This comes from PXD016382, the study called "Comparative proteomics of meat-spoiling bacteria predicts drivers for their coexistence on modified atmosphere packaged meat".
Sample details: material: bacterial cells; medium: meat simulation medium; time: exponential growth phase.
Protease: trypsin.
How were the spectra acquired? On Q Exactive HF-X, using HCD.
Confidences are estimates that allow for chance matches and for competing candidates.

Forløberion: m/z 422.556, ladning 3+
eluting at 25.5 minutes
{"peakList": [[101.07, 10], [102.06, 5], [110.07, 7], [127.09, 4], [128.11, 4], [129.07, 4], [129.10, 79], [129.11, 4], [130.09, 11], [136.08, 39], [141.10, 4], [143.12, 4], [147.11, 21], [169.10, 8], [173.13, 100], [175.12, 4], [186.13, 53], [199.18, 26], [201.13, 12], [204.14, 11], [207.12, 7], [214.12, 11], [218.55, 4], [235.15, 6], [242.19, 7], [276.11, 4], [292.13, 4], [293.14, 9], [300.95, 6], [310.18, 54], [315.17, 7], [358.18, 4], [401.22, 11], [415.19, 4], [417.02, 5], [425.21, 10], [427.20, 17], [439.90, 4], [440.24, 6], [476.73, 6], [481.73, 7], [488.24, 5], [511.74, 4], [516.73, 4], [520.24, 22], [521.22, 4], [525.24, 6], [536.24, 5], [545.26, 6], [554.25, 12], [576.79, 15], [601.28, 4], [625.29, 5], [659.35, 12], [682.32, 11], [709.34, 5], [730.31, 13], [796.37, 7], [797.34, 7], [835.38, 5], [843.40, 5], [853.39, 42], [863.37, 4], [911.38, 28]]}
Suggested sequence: IIKNDGAEDYK
Match confidence: 0.99
PTMs: none
Elemental formula: C55H88N14O20
Theoretical neutral mass: 1264.6299 Da
Matched intensity: 43%
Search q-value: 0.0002
Measured neutral mass: 1264.646 Da
Residues the ladder does not order: none
Fragment assignments: immonium E at 102.06 | y1-H2O at 129.10 | y1-NH3 at 130.09 | immonium Y at 136.08 | y1 at 147.11 | a2 at 199.18 | y2 at 310.18 | int(KND) at 358.18 | y3 at 425.21 | y9-NH3²⁺ at 511.74 | y9²⁺ at 520.24 | y4-H2O at 536.24 | y4 at 554.25 | y10²⁺ at 576.79 | y5 at 625.29 | y6 at 682.32 | y7 at 797.34 | y8 at 911.38